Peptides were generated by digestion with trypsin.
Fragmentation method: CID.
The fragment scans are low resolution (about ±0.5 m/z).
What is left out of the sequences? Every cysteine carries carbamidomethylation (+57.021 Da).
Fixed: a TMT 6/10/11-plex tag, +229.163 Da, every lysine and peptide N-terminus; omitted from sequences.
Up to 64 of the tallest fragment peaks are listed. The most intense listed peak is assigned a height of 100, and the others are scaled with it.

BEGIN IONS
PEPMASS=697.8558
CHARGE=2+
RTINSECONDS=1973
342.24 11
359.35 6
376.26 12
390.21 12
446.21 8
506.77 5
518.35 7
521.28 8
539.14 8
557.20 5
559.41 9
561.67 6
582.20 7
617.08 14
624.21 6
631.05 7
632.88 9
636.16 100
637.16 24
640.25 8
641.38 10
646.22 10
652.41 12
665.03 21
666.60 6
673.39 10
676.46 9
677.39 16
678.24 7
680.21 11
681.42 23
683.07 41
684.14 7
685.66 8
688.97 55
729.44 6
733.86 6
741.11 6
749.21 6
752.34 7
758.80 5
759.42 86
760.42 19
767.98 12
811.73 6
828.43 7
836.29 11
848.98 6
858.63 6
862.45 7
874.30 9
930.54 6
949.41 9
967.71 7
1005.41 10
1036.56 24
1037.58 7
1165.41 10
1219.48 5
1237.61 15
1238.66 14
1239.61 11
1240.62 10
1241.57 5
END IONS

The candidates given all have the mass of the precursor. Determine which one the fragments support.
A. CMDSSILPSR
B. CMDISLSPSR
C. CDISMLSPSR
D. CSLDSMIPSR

It's B: CMDISLSPSR.

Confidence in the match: 99%
What each peak is:
446.21 y4
646.22 y6
759.42 y7
874.30 y8
1005.41 y9
390.21 b1
521.28 b2
636.16 b3
749.21 b4
836.29 b5
949.41 b6
1036.56 b7
688.97 prec-H2O(2+)
637.16 b3 M+1
760.42 y7 M+1
1037.58 b7 M+1